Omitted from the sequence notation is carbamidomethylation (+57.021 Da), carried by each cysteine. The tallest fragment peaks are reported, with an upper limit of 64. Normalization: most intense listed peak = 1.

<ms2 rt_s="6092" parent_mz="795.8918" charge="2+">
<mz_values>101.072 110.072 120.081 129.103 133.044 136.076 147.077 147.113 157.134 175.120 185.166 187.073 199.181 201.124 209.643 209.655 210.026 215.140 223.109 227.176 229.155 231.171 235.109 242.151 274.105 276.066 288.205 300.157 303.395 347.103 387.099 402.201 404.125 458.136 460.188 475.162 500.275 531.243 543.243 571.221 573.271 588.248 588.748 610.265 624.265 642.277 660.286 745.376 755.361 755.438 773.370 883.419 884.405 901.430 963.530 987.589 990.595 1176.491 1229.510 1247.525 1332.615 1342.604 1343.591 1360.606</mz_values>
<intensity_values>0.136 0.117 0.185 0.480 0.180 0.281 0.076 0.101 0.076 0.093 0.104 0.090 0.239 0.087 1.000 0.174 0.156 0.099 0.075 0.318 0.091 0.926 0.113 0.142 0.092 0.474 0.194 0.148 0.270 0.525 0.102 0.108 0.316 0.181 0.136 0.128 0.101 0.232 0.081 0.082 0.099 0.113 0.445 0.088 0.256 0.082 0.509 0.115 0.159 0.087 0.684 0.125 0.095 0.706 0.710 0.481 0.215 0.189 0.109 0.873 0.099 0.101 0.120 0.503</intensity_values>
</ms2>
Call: SGEKEEIQCDALLV - 0.99
Elemental formula: C66H111N17O26S
Precursor mass error: +5.3 ppm
Explained intensity: 61%
Bonds covered: 9 of 13
Species: Drosophila melanogaster
Measured neutral mass: 1589.769 Da
Peaks accounted for: 231.171 -> y2, 274.105 -> b3, 402.201 -> b4, 531.243 -> b5, 660.286 -> b6, 773.370 -> b7, 901.430 -> b8, 1176.491 -> b10, 588.748 -> b10++, 1247.525 -> b11, 624.265 -> b11++, 1360.606 -> b12, 642.277 -> b6-H2O, 755.361 -> b7-H2O, 883.419 -> b8-H2O, 884.405 -> b8-NH3, 1229.510 -> b11-H2O, 1342.604 -> b12-H2O, 1343.591 -> b12-NH3, 745.376 -> a7, 1332.615 -> a12, 187.073 -> internal GE, 199.181 -> internal LL-CO, 227.176 -> internal LL, 242.151 -> internal IQ, 276.066 -> internal CD, 300.157 -> internal DAL, 347.103 -> internal CDA, 404.125 -> internal QCD, 460.188 -> internal CDAL, 475.162 -> internal QCDA, 500.275 -> internal KEEI, 101.072 -> Q immonium, 133.044 -> C(cam) immonium

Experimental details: Species of origin: Drosophila melanogaster. Larvae grown on holidic food with light or isotope-labelled serine; total larval proteins reduced, alkylated, trypsin-digested, desalted on C18; LC-MS/MS on Q Exactive HF. Digested with trypsin. Peptide fragmentation: HCD.